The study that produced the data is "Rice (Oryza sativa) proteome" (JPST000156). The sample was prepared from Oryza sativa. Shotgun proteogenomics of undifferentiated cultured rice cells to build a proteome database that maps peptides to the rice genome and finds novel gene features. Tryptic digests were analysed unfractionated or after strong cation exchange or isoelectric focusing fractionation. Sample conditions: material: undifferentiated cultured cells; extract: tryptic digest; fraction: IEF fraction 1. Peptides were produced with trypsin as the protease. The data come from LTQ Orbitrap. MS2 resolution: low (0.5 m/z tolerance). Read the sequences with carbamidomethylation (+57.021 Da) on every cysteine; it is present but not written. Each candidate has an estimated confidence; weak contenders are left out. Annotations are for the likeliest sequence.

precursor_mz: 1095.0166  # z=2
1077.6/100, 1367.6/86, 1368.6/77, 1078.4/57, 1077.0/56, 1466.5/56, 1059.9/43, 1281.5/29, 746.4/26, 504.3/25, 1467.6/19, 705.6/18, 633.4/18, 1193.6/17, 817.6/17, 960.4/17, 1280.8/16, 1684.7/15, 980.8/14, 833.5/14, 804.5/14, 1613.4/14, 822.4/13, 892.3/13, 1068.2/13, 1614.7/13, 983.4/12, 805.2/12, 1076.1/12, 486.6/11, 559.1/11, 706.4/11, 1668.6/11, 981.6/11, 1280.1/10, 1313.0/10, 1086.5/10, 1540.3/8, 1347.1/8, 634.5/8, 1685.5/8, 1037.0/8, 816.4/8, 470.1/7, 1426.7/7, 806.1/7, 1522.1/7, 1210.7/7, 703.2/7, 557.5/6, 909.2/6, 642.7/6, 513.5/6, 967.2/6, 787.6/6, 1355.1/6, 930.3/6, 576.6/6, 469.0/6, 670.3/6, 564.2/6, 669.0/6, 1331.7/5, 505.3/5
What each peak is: {"504.3": "y4", "633.4": "y5 +E", "746.4": "y6 +L", "817.6": "y7 +A", "1193.6": "y10 +VNY", "1280.8": "y11 +S", "1367.6": "y12 +S", "1466.5": "y13 +V", "1684.7": "y15 +AF", "822.4": "b8", "909.2": "b9 +S", "559.1": "b6-NH3", "706.4": "b7-NH3", "804.5": "b8-H2O", "805.2": "b8-NH3", "892.3": "b9-NH3", "1426.7": "b14-NH3", "1077.6": "b11-H2O or y9-NH3", "634.5": "y5 isotope", "806.1": "b8-NH3 isotope", "1368.6": "y12 isotope", "1467.6": "y13 isotope"}
Peptide: QSSSDAFVSSVNYALEELSR
Estimated confidence: confident, 99%
Mods: none; Chemical formula: C93H145N25O36; Calculated mass: 2188.0284 Da; Error: -4.5 ppm; Intensity explained: 52%; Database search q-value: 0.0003; Measured neutral mass: 2188.019 Da